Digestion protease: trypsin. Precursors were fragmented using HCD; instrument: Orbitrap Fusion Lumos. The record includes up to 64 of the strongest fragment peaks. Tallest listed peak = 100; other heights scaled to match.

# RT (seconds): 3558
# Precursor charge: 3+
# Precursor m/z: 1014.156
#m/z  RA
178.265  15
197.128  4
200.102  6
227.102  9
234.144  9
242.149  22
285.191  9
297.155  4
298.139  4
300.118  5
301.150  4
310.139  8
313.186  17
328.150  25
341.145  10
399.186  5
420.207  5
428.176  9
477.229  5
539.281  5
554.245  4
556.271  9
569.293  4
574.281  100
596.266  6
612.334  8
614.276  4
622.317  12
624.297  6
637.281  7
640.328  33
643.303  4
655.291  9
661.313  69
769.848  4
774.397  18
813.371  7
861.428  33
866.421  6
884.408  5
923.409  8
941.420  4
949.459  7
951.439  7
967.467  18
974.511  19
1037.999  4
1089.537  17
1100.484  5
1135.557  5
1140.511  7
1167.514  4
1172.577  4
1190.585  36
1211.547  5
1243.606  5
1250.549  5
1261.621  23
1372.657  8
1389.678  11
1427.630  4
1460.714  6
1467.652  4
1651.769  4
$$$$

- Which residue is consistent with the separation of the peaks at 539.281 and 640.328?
  gap=101.047; residue=threonine (T); residue mass=101.048

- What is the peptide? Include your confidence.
  - AGLAPETPETPAGASETAQATDLSLSPGGESK [99%]

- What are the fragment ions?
  y6+ (574.281) | y7+ (661.313) | y12+ (1190.585) | y9+ (861.428) | b7+ (640.328) | internal PET (328.150) | y13+ (1261.621) | b3+ (242.149) | y10+ (974.511) | b10+ (967.467) | y8+ (774.397) | y11+ (1089.537) | b4+ (313.186) | b7-H2O+ (622.317) | y14+ (1389.678) | internal PGGE (341.145) | internal PETPET (655.291) | y2+ (234.144) | internal PGGES (428.176) | a4+ (285.191) | y6-H2O+ (556.271) | internal PE (227.102) | y14-NH3+ (1372.657) | a7+ (612.334) | internal PET-H2O (310.139) | b10-H2O+ (949.459) | b9+ (866.421) | y15+ (1460.714) | internal AQ (200.102) | y5+ (477.229) | y4+ (420.207) | y13-H2O+ (1243.606) | internal APET (399.186) | b6+ (539.281) | b12+ (1135.557) | y12-H2O+ (1172.577) | b18+ (1651.769) | internal PETPE (554.245) | y7-H2O+ (643.303) | internal TAQ (301.150) | internal APE (298.139) | internal PAGA (297.155)

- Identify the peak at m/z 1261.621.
  The peak at m/z 1261.621 is y13+: the last 13 residues (ATDLSLSPGGESK), charge 1+.

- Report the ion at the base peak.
  mz=574.281; ion=y6+; description=the last 6 residues (PGGESK), charge 1+